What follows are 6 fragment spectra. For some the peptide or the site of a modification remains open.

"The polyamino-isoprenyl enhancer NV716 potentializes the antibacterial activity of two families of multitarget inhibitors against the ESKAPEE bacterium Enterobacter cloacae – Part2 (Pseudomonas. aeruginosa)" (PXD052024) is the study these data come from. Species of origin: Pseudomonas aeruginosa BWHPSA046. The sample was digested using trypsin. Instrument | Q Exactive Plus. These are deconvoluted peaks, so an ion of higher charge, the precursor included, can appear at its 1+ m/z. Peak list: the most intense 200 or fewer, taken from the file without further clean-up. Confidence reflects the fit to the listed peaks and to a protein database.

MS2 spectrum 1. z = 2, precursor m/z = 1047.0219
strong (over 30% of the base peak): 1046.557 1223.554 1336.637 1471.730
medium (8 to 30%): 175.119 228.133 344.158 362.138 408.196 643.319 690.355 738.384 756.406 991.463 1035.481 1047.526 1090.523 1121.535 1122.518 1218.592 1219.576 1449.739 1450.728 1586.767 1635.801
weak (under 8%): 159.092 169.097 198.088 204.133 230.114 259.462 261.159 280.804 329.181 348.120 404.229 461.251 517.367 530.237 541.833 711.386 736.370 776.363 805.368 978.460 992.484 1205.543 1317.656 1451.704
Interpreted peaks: y1 = 175.119, y7 = 690.355, y9 = 991.463, y10 = 1090.523, y11 = 1218.592, y12 = 1317.656, y14 = 1471.730, y14²⁺ = 736.370, y15 = 1586.767, b2 = 261.159, b3 = 408.196, b7 = 776.363, internal-VQ = 228.133, internal-M[Oxidation]VD = 362.138, immonium W = 159.092
Best match: LFM[Oxidation]VDPGVQVWDSATNAAR (high, 90%)
Formula: C92H141N25O29S | Cleavages seen: 10 of 18 | Source protein: Putative prophage major tail sheath protein (gpFI, Q02TE1) | Protein's organism: Pseudomonas aeruginosa

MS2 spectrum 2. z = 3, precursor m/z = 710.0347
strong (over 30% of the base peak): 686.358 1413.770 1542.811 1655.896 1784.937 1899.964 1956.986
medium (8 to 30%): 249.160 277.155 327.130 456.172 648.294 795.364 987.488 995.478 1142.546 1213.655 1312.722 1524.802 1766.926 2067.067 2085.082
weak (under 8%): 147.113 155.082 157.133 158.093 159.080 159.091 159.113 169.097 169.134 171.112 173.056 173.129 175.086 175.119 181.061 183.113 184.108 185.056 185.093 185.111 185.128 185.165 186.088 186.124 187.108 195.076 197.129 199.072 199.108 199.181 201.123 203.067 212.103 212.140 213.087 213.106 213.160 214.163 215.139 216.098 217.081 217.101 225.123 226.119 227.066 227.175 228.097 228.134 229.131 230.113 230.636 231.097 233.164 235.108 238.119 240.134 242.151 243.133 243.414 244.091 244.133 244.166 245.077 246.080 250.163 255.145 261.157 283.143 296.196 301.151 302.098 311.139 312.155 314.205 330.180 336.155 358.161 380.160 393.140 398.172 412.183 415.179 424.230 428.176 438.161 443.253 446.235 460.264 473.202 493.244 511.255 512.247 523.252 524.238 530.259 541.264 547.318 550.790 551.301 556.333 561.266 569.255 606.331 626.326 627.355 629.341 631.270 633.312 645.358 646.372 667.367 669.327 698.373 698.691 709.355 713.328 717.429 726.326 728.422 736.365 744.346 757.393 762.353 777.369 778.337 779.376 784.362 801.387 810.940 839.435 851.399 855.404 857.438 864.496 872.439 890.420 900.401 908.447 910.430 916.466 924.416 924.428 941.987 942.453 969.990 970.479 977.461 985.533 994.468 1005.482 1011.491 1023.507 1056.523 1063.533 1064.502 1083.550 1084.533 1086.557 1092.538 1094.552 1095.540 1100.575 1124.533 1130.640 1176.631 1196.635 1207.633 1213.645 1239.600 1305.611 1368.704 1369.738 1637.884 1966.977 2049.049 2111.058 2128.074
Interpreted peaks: y1 = 175.119, y3 = 460.264, y3²⁺ = 230.636, y5 = 686.358, y6 = 801.387, y8 = 987.488, y9 = 1100.575, y9²⁺ = 550.790, y10 = 1213.655, y11 = 1312.722, y12 = 1413.770, y13 = 1542.811, y14 = 1655.896, y15 = 1784.937, y16 = 1899.964, y17 = 1956.986, b2 = 229.131, b4 = 473.202, y1-NH3 = 158.093, y5-NH3 = 669.327, y6-NH3 = 784.362, y9-NH3 = 1083.550, y10-NH3 = 1196.635, y13-H2O = 1524.802, y14-H2O = 1637.884, y15-H2O = 1766.926, y17-H2O²⁺ = 969.990, y17-NH3²⁺ = 970.479, b2-NH3 = 212.103, b3-NH3 = 327.130, b4-NH3 = 456.172, b4-H2O²⁺ = 228.097, b5-NH3 = 569.255, b9-NH3 = 1011.491, internal-SV-CO = 159.113, internal-SV-H2O = 169.097, internal-GD = 173.056, internal-TV-CO = 173.129, internal-TV-H2O = 183.113, internal-DP-CO = 185.093, internal-VI-CO = 185.165, internal-SV = 187.108, internal-IL-CO = 199.181, internal-TV = 201.123, internal-DP = 213.087, internal-VI = 213.160, internal-EL-CO = 215.139, internal-DE-CO = 217.081, internal-EL-H2O = 225.123, internal-DE-H2O = 227.066, internal-IL = 227.175, internal-ET = 231.097, internal-EL = 243.133, internal-DE = 245.077, internal-TVI-H2O = 296.196, internal-GDE = 302.098, internal-VDP = 312.155, internal-TVI = 314.205, internal-DEL = 358.161, internal-GDEL = 415.179, internal-LETV = 443.253, internal-PERE = 512.247, b2-NH3 M+1 = 213.106, internal-VI M+1 = 214.163, internal-DE M+1 = 246.080
Best match: K[Carbamyl]GDELETVILSVDPERER (moderate, 75%); else [Carbamyl]-KGDELETVILSVDPERER (very low, 15%)
Source protein: Small ribosomal subunit protein bS1 (rpsA, Q9HZ71) | Protein's organism: Pseudomonas aeruginosa

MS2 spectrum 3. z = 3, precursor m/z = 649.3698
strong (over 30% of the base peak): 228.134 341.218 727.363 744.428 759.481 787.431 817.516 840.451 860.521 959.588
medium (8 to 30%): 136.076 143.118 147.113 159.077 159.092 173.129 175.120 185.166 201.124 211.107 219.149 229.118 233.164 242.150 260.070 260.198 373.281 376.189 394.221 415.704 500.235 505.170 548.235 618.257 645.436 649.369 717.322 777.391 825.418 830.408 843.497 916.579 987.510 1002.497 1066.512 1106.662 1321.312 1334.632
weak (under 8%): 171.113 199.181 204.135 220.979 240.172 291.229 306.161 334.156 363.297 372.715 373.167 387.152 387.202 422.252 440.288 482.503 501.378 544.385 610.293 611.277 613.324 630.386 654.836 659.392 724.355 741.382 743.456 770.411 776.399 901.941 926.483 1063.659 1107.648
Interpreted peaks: y1 = 147.113, y2 = 260.198, y3 = 373.281, y4 = 544.385, y5 = 645.436, y6 = 759.481, y7 = 860.521, y8 = 959.588, y9 = 1106.662, b2 = 228.134, b3 = 341.218, b4 = 440.288, b7 = 727.363, b8 = 840.451, b9 = 987.510, y7-NH3 = 843.497, y7-NH3²⁺ = 422.252, b2-NH3 = 211.107, prec³⁺ = 649.369, internal-VT-CO = 173.129, internal-VT = 201.124, internal-DL = 229.118, internal-QL = 242.150, internal-DLF = 376.189, internal-VGDD = 387.152, internal-NTK[Carbamyl] = 387.202
Best match: VQLVGDDLFVTNTK[Carbamyl]ILK (high, 90%)
Formula: C88H148N22O27 | Cleavages seen: 13 of 16 | Source protein: Enolase (eno, Q9HXZ5) | Protein's organism: Pseudomonas aeruginosa

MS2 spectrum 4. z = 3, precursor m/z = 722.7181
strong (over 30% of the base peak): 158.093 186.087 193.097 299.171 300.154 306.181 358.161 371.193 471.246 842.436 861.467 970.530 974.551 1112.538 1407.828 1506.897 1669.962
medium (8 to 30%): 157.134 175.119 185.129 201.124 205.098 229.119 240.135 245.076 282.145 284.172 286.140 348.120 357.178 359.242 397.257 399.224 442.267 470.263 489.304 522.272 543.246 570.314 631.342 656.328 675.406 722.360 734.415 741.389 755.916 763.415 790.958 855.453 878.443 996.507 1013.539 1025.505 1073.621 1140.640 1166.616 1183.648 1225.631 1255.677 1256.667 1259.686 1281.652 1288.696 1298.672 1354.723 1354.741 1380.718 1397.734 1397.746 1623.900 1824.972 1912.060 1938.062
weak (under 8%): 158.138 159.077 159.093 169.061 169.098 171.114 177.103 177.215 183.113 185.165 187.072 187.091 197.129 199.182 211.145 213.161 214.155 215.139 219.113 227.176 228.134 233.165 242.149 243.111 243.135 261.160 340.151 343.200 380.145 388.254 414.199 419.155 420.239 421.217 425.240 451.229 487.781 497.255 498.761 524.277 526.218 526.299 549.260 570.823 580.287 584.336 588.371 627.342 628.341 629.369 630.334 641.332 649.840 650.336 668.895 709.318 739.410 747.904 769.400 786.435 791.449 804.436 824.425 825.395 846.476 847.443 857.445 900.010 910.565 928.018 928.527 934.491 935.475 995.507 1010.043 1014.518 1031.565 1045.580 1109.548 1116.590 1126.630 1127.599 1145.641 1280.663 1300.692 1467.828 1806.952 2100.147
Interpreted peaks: y2 = 284.172, y3 = 397.257, y4 = 526.299, y5 = 627.342, y6 = 741.389, y7 = 842.436, y8 = 1013.539, y9 = 1126.630, y10 = 1183.648, y11 = 1298.672, y11²⁺ = 649.840, y12 = 1397.734, y13²⁺ = 755.916, y14 = 1623.900, y16²⁺ = 934.491, b2 = 186.087, b3 = 299.171, b4 = 414.199, b5 = 543.246, b6 = 656.328, b7 = 769.400, y7-H2O = 824.425, y8-NH3 = 996.507, y8-NH3²⁺ = 498.761, y10-NH3 = 1166.616, y11-H2O = 1280.663, y11-NH3 = 1281.652, y11-NH3²⁺ = 641.332, y12-NH3 = 1380.718, b2-NH3 = 169.061, b3-NH3 = 282.145, b5-NH3 = 526.218, a2 = 158.093, internal-DGI = 286.140, internal-ALD = 300.154, internal-LDE-H2O = 340.151, internal-LDE = 358.161, internal-LDEL = 471.246, b2 M+1 = 187.091, y11²⁺ M+1 = 650.336
Best match: NALDELIVDGIK[Carbamyl]TNTELHK (high, 90%)
Formula: C93H156N26O33 | Cleavages seen: 16 of 18 | Source protein: Biotin carboxylase (accC, P37798) | Protein's organism: Pseudomonas aeruginosa

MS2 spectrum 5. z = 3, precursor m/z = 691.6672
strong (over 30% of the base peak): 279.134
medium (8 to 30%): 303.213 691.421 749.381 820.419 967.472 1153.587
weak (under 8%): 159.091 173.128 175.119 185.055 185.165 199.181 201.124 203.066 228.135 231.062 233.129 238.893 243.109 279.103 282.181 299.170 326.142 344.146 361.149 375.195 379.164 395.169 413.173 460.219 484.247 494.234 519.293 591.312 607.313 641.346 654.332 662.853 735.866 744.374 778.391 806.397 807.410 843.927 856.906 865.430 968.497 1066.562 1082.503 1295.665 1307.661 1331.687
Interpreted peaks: y1 = 175.119, y2 = 303.213, y4 = 519.293, y6 = 749.381, y6²⁺ = 375.195, y7 = 820.419, y8²⁺ = 484.247, y9 = 1066.562, y10 = 1153.587, y11²⁺ = 662.853, y12²⁺ = 744.374, y14²⁺ = 865.430, b2 = 231.062, b3 = 344.146, y11-NH3 = 1307.661, y11-NH3²⁺ = 654.332, y12-NH3²⁺ = 735.866, a2 = 203.066
Best match: DDLNQYK[Carbamyl]SVFATETDKR (high, 90%)
Formula: C88H137N25O33 | Cleavages seen: 12 of 16

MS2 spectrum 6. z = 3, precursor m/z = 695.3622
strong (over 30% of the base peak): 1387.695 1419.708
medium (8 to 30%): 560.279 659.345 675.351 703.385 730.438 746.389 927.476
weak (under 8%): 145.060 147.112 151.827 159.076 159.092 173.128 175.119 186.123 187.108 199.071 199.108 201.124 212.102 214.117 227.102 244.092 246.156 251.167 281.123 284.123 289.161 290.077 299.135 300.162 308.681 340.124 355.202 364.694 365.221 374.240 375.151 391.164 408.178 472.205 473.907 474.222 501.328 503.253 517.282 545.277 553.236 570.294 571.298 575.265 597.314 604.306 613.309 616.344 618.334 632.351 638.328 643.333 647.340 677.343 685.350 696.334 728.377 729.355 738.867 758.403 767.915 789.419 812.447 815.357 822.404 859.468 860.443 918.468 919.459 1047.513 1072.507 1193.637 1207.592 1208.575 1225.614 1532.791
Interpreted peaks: y1 = 175.119, y3 = 289.161, y5 = 517.282, y6 = 618.334, y7 = 675.351, y8 = 746.389, y9 = 859.468, b5 = 571.298, b8 = 812.447, b9 = 927.476, b12 = 1225.614, b12²⁺ = 613.309, y8-H2O = 728.377, y8-NH3 = 729.355, y8-H2O²⁺ = 364.694, y12-H2O²⁺ = 570.294, b12-H2O = 1207.592, b12-NH3 = 1208.575, b12-H2O²⁺ = 604.306, b19-NH3²⁺ = 918.468, internal-PNS-H2O = 281.123, internal-PNS = 299.135
Best match: KLAEEAGIDPNSIAGTGK[Carbamyl]GGR (high, 90%)
Formula: C86H146N28O32 | Cleavages seen: 10 of 20 | Source protein: Dihydrolipoyllysine-residue succinyltransferase component of 2-oxoglutarate dehydrogenase complex (sucB, Q9I3D2) | Protein's organism: Pseudomonas aeruginosa